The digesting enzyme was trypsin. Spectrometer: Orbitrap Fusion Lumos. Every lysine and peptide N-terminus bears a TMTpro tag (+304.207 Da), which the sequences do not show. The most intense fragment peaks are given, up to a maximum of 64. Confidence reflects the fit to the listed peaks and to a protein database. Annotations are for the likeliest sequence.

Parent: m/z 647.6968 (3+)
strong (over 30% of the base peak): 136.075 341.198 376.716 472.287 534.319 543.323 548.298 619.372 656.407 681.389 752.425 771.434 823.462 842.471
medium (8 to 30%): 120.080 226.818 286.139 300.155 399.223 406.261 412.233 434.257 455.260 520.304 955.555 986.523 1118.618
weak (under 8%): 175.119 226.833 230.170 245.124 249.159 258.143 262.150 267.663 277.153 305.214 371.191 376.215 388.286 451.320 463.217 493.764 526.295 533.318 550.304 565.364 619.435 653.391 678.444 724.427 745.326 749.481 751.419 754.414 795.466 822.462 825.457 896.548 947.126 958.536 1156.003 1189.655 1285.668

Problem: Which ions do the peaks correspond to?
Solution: 175.119 y1 +R, 262.150 y2 +S, 472.287 y4 +PL, 543.323 y5 +A, 656.407 y6 +L, 771.434 y7 +D, 842.471 y8 +A, 955.555 y9 +L, 1118.618 y10 +Y, 1189.655 y11 +A, 406.261 b1 +T, 534.319 b2 +Q, 681.389 b3 +F, 752.425 b4 +A, 823.462 b5 +A, 986.523 b6 +Y, 1285.668 b9 +LAD, 245.124 y2-NH3, 455.260 y4-NH3, 526.295 y5-NH3, 754.414 y7-NH3, 653.391 a3, 724.427 a4, 795.466 a5, 958.536 a6, 249.159 internal YL-CO, 277.153 internal YL, 300.155 internal LAD, 371.191 internal ADLA, 463.217 internal YLAD, 120.080 immonium F, 136.075 immonium Y, 305.214 tag ion

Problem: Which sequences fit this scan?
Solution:
1. TQFAAYLADLAPLSR [0.99]

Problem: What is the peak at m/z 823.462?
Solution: The m/z 823.462 peak is b5, meaning the first 5 residues (TQFAA), charge 1+.

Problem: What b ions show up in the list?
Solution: b1, b2, b3, b4, b5, b6 and b9.

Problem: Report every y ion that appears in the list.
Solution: y1, y2, y4, y5, y6, y7, y8, y9, y10 and y11.